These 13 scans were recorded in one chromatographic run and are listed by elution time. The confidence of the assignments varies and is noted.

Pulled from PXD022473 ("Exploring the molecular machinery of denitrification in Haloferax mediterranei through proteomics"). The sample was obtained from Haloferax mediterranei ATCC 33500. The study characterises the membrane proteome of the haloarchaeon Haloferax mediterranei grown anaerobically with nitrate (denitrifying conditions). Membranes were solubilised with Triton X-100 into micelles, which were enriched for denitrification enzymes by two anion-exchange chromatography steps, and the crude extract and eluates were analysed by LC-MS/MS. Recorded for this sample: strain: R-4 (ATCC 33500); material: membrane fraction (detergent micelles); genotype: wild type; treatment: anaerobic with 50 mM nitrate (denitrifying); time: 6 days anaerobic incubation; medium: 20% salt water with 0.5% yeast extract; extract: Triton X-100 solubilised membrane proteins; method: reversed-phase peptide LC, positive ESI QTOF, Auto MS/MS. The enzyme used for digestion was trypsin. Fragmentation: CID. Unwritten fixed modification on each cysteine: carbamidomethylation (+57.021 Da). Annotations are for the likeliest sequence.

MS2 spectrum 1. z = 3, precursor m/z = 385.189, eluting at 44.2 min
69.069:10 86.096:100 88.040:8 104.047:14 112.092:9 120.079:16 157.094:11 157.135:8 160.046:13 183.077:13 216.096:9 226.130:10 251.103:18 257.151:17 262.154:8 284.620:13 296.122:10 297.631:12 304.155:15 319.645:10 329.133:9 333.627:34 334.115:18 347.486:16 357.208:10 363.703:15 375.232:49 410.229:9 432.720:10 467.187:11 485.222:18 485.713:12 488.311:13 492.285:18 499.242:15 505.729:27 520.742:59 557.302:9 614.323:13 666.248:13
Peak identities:
  262.154 y2+
  375.232 y3+
  488.311 y4+
  485.222 y8++
  520.742 y9++
  666.248 b6+
  157.135 a2+
  86.096 imm(L/I)
  88.040 imm(D)
Sequence: IAQEADLLSR and a calcium ion in place of two protons (+37.947 Da), position not fixed by the fragments (confidence 0.90)
Source protein: Small ribosomal subunit protein uS4 (rpsD, I3R8A8)

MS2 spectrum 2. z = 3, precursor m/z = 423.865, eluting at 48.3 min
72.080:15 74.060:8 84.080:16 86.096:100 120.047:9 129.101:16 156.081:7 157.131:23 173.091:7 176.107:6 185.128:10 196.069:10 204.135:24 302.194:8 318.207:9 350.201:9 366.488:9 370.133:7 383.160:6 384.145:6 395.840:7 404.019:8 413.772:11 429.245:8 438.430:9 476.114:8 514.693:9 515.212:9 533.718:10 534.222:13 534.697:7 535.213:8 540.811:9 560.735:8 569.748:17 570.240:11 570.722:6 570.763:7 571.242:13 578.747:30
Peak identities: none made
Sequence: no confident match

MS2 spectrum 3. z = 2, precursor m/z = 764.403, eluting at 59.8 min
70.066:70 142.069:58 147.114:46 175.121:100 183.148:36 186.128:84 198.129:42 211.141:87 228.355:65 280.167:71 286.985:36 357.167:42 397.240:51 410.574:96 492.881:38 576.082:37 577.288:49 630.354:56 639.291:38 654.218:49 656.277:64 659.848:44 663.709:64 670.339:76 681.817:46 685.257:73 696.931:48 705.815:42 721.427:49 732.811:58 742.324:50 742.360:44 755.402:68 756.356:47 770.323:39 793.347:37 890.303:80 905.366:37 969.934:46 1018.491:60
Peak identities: none made
Sequence: unassigned

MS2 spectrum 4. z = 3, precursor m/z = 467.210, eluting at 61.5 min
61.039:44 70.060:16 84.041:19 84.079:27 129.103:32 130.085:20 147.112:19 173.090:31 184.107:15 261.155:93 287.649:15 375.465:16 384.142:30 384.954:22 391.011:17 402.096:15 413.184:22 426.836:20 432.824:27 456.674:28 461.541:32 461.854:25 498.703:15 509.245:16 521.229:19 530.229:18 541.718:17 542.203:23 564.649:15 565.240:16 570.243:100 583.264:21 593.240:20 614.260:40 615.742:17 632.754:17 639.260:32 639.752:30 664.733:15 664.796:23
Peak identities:
  147.112 y1+
  261.155 y2+
  521.229 y8++
  614.260 y10++
  664.796 y11++
  173.090 b2+
  129.103 y1-H2O+
  130.085 y1-NH3+
  461.541 precursor-NH3+++
  84.079 imm(K-NH3)
Sequence: ATDAWQTVLDNK, carrying a calcium ion in place of two protons (+37.947 Da) at an undetermined site (confidence 0.35)

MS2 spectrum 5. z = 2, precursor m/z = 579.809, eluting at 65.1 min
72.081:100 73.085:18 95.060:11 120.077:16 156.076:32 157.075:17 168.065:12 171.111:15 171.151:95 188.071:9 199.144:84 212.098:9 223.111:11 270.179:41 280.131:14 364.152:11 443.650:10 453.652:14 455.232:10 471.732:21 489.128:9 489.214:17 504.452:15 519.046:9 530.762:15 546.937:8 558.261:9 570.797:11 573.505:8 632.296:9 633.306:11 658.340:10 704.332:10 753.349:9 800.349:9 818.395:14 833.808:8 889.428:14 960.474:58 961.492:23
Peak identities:
  156.076 y1+
  632.296 y5+
  818.395 y7+
  889.428 y8+
  960.474 y9+
  199.144 b2+
  270.179 b3+
  471.732 y9-H2O++
  171.151 a2+
  570.797 precursor-H2O++
  171.111 int(VA)
  72.081 imm(V)
  120.077 imm(F)
  73.085 imm(V) isotope
Sequence: VVAASVDTFLH (confidence 0.99)
Formula: C53H83N13O16
Source protein: Gas vesicle protein A (gvpA, P23761)
Termini: one end was not made by the enzyme
Order not shown by the fragments: S5-V6, D7-L10

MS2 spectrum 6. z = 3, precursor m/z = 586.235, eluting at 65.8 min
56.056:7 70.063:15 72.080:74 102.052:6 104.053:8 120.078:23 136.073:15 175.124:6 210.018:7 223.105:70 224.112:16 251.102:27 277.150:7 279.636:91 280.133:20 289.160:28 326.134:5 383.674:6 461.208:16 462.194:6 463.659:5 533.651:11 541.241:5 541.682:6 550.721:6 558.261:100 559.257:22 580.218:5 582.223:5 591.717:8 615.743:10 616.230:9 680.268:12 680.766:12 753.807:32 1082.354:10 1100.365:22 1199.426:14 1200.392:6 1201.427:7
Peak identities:
  289.160 y2+
  461.208 y4+
  558.261 y5+
  279.636 y5++
  615.743 y11++
  680.268 y12++
  753.807 y13++
  251.102 b2+
  1100.365 b9+
  1199.426 b10+
  541.241 y5-NH3+
  1082.354 b9-H2O+
  223.105 a2+
  70.063 imm(P)
  72.080 imm(V)
  104.053 imm(M)
  136.073 imm(Y)
  680.766 y12++ isotope
Sequence: SYFEMMDSSVPGDNR with a sodium ion in place of a proton (+21.982 Da) (unlocalised) (confidence 0.90)
Source protein: PHA granule-associated protein PhaP (phaP, I3R9Z2)

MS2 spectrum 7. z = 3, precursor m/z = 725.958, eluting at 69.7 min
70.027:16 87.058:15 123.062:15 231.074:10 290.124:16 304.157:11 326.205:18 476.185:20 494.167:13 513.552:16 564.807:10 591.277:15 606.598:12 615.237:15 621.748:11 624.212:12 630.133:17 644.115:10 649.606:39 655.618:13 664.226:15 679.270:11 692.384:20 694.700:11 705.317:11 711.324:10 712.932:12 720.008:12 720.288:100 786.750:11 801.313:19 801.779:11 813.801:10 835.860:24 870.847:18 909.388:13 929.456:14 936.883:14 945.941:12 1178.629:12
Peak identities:
  304.157 y2+
  705.317 y6+
  621.748 y11++
  835.860 y15++
  909.388 y16++
  606.598 y16+++
  649.606 y17+++
  720.288 precursor-NH3+++
Sequence: NDEFDSLLEQAGNQSGEER and a calcium ion in place of two protons (+37.947 Da), position not fixed by the fragments (confidence 0.35)

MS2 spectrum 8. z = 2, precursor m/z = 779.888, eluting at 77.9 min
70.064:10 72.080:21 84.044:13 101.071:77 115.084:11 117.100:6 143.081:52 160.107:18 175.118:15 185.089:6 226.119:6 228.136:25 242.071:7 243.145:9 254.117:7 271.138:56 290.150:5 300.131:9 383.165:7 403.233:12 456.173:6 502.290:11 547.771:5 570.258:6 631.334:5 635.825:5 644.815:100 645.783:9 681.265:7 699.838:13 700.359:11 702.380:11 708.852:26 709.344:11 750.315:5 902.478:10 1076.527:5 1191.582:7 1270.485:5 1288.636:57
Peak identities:
  175.118 y1+
  290.150 y2+
  403.233 y3+
  502.290 y4+
  631.334 y5+
  702.380 y6+
  902.478 y8+
  1191.582 y11+
  1288.636 y12+
  644.815 y12++
  708.852 y13++
  143.081 b1+
  271.138 b2+
  570.258 b5+
  635.825 y12-H2O++
  699.838 y13-H2O++
  254.117 b2-NH3+
  243.145 a2+
  226.119 int(QP)
  70.064 imm(P)
  72.080 imm(V)
  84.044 imm(E-H2O)
  101.071 imm(Q)
Sequence: (+43.01)-VQPDSSSLAEVLDR (confidence 0.85)
Formula: C64H107N19O26
Source protein: Gas vesicle protein A (gvpA, P23761)
Order not shown by the fragments: D4-S5, S7-L8

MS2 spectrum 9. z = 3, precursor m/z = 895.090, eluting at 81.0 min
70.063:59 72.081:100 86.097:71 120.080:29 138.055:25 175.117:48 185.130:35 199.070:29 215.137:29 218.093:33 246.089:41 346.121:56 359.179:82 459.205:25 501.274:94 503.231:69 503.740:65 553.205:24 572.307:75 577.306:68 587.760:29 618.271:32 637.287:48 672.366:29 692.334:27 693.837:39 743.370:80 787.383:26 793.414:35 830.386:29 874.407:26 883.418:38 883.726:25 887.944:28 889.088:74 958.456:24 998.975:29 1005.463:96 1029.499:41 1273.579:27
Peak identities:
  175.117 y1+
  577.306 y5+
  692.334 y6+
  1005.463 y9+
  503.231 y9++
  346.121 b3+
  459.205 b4+
  618.271 y11-H2O++
  883.418 y16-H2O++
  199.070 b2-H2O+
  830.386 b15-H2O++
  889.088 precursor-NH3+++
  672.366 int(PDKLAF)
  70.063 imm(P)
  86.097 imm(L/I)
  120.080 imm(F)
Sequence: ESELLDPDKLAFAM(+15.99)TPSEDPAAYR picked at isotope +1 (confidence 0.90)
Formula: C117H180N28O42S
Order not shown by the fragments: E1-E3, L5-T15, P16-E18, P20-Y23

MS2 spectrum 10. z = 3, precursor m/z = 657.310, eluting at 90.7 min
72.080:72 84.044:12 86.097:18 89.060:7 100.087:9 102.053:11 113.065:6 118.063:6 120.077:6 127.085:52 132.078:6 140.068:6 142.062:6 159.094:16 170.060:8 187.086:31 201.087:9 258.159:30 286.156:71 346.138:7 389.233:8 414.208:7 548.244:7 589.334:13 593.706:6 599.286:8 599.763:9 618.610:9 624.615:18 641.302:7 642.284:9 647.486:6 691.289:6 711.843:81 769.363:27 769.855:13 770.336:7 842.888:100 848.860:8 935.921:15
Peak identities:
  589.334 y5+
  711.843 y13++
  769.363 y14++
  842.888 y15++
  935.921 y16++
  286.156 b2+
  548.244 b4+
  258.159 a2+
  201.087 int(AE)
  72.080 imm(V)
  84.044 imm(E-H2O)
  86.097 imm(L/I)
  159.094 imm(W)
Sequence: VWFDPEAQSDIAEAITR, carrying a sodium ion in place of a proton (+21.982 Da) at an undetermined site (confidence 0.35)

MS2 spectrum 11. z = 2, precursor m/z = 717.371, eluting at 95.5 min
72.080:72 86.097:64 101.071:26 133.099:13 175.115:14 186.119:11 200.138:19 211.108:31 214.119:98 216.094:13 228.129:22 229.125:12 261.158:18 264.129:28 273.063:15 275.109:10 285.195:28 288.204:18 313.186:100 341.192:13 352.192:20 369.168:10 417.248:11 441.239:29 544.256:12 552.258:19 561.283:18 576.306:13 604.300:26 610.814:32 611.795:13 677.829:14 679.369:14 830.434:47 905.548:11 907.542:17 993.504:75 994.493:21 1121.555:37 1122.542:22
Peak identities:
  288.204 y2+
  417.248 y3+
  830.434 y7+
  993.504 y8+
  1121.555 y9+
  561.283 y9++
  610.814 y10++
  214.119 b2+
  313.186 b3+
  441.239 b4+
  604.300 b5+
  285.195 a3+
  72.080 imm(V)
  86.097 imm(L/I)
  101.071 imm(Q)
Sequence: (+43.01)-GLVQYLNDAELR (confidence 0.85)
Formula: C62H100N18O21
Source protein: Small ribosomal subunit protein uS9 (rps9P, I3R8A3)
Order not shown by the fragments: G1-L2, L6-A9, L11-R12

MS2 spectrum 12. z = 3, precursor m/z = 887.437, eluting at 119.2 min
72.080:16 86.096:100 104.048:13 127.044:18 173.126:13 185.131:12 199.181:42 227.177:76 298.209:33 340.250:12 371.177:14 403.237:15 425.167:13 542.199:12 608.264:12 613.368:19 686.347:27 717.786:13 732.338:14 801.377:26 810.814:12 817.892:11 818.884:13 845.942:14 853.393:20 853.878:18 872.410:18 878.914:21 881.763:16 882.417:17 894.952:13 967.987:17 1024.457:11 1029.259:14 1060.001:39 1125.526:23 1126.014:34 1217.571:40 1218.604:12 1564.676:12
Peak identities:
  403.237 y3+
  686.347 y6+
  801.377 y7+
  872.410 y8+
  817.892 y15++
  853.393 y16++
  1060.001 y20++
  1125.526 y21++
  1217.571 y23++
  227.177 b2+
  298.209 b3+
  613.368 b6+
  199.181 a2+
  881.763 precursor-NH3+++
  72.080 imm(V)
  86.096 imm(L/I)
Sequence: LLALMANEVAGLVENEVADPDAIDR with a sodium ion in place of a proton (+21.982 Da) (unlocalised) (confidence 0.40)

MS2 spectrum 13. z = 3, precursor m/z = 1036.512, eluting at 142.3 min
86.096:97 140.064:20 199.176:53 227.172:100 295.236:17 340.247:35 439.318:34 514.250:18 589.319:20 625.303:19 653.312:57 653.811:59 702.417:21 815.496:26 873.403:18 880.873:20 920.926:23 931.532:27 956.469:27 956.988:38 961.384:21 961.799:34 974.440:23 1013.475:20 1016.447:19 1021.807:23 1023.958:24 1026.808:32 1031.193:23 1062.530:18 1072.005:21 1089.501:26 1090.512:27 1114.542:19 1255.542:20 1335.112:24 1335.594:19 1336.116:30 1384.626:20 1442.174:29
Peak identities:
  589.319 y5+
  702.417 y6+
  815.496 y7+
  1335.112 y24++
  1384.626 y25++
  227.172 b2+
  439.318 b4+
  199.176 a2+
  86.096 imm(L/I)
Sequence: ILLVDEPTSALDPETSVEVMDLLTEIAR + a calcium ion in place of two protons (+37.947 Da) (site open) (confidence 0.40)